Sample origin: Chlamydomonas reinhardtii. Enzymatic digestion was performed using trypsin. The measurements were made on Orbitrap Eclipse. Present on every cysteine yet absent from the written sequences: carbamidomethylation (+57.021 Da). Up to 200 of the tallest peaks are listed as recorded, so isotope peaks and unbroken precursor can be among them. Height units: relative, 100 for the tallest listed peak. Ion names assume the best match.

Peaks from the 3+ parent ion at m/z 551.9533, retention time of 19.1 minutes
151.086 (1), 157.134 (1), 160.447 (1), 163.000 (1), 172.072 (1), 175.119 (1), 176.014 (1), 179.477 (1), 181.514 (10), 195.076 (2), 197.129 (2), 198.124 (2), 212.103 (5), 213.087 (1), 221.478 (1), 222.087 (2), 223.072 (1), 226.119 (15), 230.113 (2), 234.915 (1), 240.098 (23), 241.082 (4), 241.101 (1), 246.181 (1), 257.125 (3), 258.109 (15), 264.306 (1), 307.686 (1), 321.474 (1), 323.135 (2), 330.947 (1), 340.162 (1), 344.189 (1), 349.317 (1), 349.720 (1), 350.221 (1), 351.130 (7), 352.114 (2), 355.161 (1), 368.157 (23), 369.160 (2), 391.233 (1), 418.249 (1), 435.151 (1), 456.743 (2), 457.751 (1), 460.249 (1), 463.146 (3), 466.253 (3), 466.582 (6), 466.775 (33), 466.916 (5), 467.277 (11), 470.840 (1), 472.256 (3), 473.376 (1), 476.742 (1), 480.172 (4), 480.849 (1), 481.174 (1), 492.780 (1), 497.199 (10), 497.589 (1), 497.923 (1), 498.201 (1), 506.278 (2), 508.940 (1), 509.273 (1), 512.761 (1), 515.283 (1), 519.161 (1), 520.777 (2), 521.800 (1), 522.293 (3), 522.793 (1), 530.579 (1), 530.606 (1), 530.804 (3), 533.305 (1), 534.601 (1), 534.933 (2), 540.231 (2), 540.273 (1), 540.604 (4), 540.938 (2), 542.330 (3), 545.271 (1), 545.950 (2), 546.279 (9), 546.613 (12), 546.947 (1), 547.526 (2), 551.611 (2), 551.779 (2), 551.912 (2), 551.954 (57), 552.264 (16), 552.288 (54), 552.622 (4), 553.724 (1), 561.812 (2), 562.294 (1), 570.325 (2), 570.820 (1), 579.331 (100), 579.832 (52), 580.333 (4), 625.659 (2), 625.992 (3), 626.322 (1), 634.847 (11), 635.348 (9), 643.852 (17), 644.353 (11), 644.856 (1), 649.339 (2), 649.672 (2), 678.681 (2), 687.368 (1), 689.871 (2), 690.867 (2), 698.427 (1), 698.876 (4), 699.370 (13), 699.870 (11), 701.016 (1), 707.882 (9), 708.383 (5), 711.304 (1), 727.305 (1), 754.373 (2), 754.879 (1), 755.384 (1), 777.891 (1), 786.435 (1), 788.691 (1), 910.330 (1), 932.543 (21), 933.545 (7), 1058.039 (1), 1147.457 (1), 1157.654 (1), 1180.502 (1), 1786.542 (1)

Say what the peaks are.
246.181 [y2] | 542.330 [y5] | 698.427 [y6] | 349.720 [y6++] | 418.249 [y7++] | 932.543 [y8] | 466.775 [y8++] | 530.804 [y9++] | 1157.654 [y10] | 579.331 [y10++] | 643.852 [y11++] | 707.882 [y12++] | 472.256 [y12+++] | 240.098 [b2] | 368.157 [b3] | 497.199 [b4] | 754.373 [b13++] | 522.293 [y9-NH3++] | 634.847 [y11-H2O++] | 698.876 [y12-H2O++] | 699.370 [y12-NH3++] | 222.087 [b2-H2O] | 223.072 [b2-NH3] | 351.130 [b3-NH3] | 480.172 [b4-NH3] | 212.103 [a2] | 340.162 [a3] | 545.950 [precursor-H2O+++] | 546.279 [precursor-NH3+++] | 551.954 [precursor+++] | 198.124 [int PQ-CO] | 226.119 [int PQ] | 230.113 [int QE-CO] | 257.125 [int QQ] | 258.109 [int QE] | 355.161 [int QEP] | 687.368 [int PHRPQA] | 241.101 [b2 isotope] | 369.160 [b3 isotope] | 467.277 [y8++ isotope] | 481.174 [b4-NH3 isotope] | 498.201 [b4 isotope] | 522.793 [y9-NH3++ isotope] | 546.613 [precursor-NH3+++ isotope] | 546.947 [precursor-NH3+++ 2nd isotope] | 552.288 [precursor+++ isotope] | 552.622 [precursor+++ 2nd isotope] | 579.832 [y10++ isotope] | 580.333 [y10++ 2nd isotope] | 635.348 [y11-H2O++ isotope] | 644.353 [y11++ isotope] | 644.856 [y11++ 2nd isotope] | 699.870 [y12-NH3++ isotope] | 708.383 [y12++ isotope] | 754.879 [b13++ isotope] | 755.384 [b13++ 2nd isotope] | 933.545 [y8 isotope]

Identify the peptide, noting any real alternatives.
#1 [-17.0265]-QQQEPQPHRPQAVK [confident]